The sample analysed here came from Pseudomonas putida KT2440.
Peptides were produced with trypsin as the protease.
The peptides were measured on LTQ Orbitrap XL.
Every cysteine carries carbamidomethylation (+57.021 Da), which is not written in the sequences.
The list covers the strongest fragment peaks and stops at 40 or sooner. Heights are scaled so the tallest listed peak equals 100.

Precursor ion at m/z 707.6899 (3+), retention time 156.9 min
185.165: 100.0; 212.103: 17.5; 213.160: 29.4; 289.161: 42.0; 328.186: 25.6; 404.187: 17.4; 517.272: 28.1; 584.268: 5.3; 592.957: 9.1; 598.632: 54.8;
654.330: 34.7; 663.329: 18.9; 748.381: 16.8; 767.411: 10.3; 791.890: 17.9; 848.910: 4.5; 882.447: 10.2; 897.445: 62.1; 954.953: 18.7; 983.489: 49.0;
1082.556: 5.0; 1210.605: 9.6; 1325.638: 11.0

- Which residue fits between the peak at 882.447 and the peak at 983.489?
  Measured gap 101.042 versus residue mass 101.048: a match to threonine (T).

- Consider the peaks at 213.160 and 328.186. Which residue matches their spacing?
  For a gap of 115.026, the match is aspartate (D), with residue mass 115.027.

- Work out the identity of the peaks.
  289.161,y3
404.187,y4
517.272,y5
654.330,y6
767.411,y7
882.447,y8
983.489,y9
1082.556,y10
1210.605,y11
1325.638,y12
663.329,y12++
748.381,y14++
791.890,y15++
848.910,y16++
897.445,y17++
598.632,y17+++
954.953,y18++
213.160,b2
328.186,b3
185.165,a2
212.103,int. PN
584.268,int. PNSGLD

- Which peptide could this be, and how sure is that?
  VIDPNSGLDQVTDLHLDGGR - high